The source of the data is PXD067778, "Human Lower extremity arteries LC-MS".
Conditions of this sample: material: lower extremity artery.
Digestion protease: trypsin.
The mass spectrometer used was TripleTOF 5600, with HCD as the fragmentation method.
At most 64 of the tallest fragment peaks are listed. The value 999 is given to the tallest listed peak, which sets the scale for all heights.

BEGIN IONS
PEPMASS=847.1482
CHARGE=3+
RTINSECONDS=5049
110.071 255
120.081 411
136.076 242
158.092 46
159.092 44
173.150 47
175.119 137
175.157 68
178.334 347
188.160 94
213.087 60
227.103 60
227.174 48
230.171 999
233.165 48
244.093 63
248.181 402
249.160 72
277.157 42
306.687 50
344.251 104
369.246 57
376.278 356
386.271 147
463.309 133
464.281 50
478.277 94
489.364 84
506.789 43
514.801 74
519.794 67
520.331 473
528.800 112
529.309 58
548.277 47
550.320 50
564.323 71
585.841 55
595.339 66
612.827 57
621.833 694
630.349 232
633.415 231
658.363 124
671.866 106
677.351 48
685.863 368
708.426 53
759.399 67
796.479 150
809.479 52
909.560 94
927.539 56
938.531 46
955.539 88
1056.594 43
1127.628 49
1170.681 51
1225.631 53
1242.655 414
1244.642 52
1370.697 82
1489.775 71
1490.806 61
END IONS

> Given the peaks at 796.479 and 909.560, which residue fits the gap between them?
The gap comes to 113.081. The residue that fits is leucine or isoleucine (L/I), residue mass 113.084.

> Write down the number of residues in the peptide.
It contains 18 residues.

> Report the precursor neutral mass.
2538.423 Da. Working: subtract the proton mass 1.00728 from the m/z, then multiply by 3.

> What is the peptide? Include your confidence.
* (+229.16)-RPELTETADQFILYLGSK(+229.16) - 99%

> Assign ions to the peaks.
376.28 (y1), 463.31 (y2), 520.33 (y3), 633.42 (y4), 796.48 (y5), 909.56 (y6), 386.27 (b1), 306.69 (b3++), 955.54 (b6), 478.28 (b6++), 1056.59 (b7), 528.80 (b7++), 1127.63 (b8), 564.32 (b8++), 1242.66 (b9), 621.83 (b9++), 685.86 (b10++), 759.40 (b11++), 595.34 (b3-NH3), 708.43 (b4-NH3), 809.48 (b5-NH3), 519.79 (b7-H2O++), 1225.63 (b9-NH3), 612.83 (b9-H2O++), 677.35 (b10-NH3++), 227.10 (internal PE), 227.17 (internal IL), 244.09 (internal DQ), 249.16 (internal LY-CO), 277.16 (internal LY), 120.08 (Imm-F), 136.08 (Imm-Y), 230.17 (cleaved tag)

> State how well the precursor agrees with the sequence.
Referenced to the computed m/z of 847.1439, the error is +5.1 ppm.

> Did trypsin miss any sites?
No site was missed.